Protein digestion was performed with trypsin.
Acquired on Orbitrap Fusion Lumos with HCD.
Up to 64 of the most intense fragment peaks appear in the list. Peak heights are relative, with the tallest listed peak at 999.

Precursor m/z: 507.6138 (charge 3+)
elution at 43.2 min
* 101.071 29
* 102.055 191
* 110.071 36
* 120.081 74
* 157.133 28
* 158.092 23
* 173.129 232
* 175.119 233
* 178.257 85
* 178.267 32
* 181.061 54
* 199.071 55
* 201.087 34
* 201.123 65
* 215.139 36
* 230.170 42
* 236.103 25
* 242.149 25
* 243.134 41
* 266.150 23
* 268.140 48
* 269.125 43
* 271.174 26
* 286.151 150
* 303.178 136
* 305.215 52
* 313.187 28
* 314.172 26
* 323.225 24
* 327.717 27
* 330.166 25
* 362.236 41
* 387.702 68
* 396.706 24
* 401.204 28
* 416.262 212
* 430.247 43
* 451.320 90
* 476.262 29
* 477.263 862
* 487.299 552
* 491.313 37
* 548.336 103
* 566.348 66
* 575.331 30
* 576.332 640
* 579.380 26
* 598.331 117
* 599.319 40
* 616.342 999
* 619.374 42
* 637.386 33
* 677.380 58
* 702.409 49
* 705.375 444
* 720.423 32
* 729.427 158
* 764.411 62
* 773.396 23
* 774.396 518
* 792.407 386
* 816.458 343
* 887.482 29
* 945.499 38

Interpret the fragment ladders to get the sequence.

For the precursor at m/z 507.6138 in charge state 3+, the neutral mass is 1519.820 Da.

y series | from C-terminus | start H2O + H+ (19.018):
y1 175.119: +156.101 = R
y2 303.178: +128.059 = Q
y3 416.262: +113.084 = L/I
y4 487.299: +71.037 = A
y5 616.342: +129.043 = E
y6 729.427: +113.085 = L/I
y7 816.458: +87.031 = S
y8 945.499: +129.041 = E
Last y ion to whole peptide (MH+): 575.33 = a gap that fits D + R, after taking off the terminal +304.21 (order open)

b series, N-terminal end first, starting from the mass of a proton (1.007):
b1 362.236: +361.229 = G with the terminal +304.21
b2 477.263: +115.027 = D
b3 576.332: +99.069 = V
b4 705.375: +129.043 = E
b5 792.407: +87.032 = S

Match = [+304.2071]-GDVESIEAIQR, mass (calc.) = 1519.817 Da. Telling L from I takes more than these masses.

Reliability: very high
Fragment ions: y1 = 175.119 | y2 = 303.178 | y3 = 416.262 | y4 = 487.299 | y5 = 616.342 | y6 = 729.427 | y7 = 816.458 | y8 = 945.499 | b1 = 362.236 | b2 = 477.263 | b3 = 576.332 | b4 = 705.375 | b5 = 792.407 | y1-17 = 158.092 | y2-17 = 286.151 | y5-18 = 598.331 | y5-17 = 599.319 | b5-18 = 774.396 | b6-18 = 887.482 | a3 = 548.336 | a4 = 677.380 | a5 = 764.411 | SI-28 internal = 173.129 | EA internal = 201.087 | SI internal = 201.123 | IE-28 internal = 215.139 | IQ internal = 242.149 | IE internal = 243.134 | AIQ internal = 313.187 | IEA internal = 314.172 | ESI internal = 330.166 | SIEA internal = 401.204 | imm Q = 101.071 | imm E = 102.055 | whole tag = 305.215